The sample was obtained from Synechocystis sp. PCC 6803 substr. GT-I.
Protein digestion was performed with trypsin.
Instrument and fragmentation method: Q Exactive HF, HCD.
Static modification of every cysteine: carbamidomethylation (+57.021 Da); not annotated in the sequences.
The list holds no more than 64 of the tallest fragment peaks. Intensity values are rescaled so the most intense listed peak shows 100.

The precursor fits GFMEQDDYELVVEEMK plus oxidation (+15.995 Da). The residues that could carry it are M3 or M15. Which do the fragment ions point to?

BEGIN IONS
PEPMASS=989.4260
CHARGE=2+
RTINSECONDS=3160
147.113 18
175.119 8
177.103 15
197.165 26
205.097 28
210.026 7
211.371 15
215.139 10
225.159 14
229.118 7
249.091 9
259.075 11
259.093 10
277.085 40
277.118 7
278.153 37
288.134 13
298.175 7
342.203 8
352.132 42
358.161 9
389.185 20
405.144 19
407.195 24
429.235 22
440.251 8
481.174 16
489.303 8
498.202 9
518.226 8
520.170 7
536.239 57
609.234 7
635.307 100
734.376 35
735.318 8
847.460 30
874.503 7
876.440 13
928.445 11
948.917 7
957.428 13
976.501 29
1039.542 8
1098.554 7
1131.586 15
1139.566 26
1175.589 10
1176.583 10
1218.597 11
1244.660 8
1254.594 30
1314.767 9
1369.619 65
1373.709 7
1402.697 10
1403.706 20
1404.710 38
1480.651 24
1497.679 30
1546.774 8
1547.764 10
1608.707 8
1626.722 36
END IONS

The site is M3: GFM(+15.99)EQDDYELVVEEMK. ion(s): y4 at 536.239, y5 at 635.307 and y11 at 1369.619 | fits: M3 | does not fit: M15.

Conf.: near certain, 99%
Interpreted peaks: y5 = 635.307, y11 = 1369.619, y4 = 536.239, b3 = 352.132, internal-M(+15.99)E = 277.085, y2 = 278.153, y13 = 1626.722, y6 = 734.376, y12 = 1497.679, y7 = 847.460, y10 = 1254.594, y8 = 976.501, b2 = 205.097, y9 = 1139.566, y3 = 407.195, y12-NH3 = 1480.651, y3-H2O = 389.185, internal-M(+15.99)EQ = 405.144, y1 = 147.113, b4 = 481.174, a2 = 177.103, precursor-CH4SO++ = 957.428, b3-CH4SO = 288.134, internal-M(+15.99)E-H2O = 259.075, internal-EE = 259.093, internal-VEE = 358.161, internal-M(+15.99)E-CO = 249.091, y4-H2O = 518.226, y13-H2O = 1608.707, internal-ELV = 342.203, b5 = 609.234, internal-M(+15.99)EQD = 520.170, internal-VE = 229.118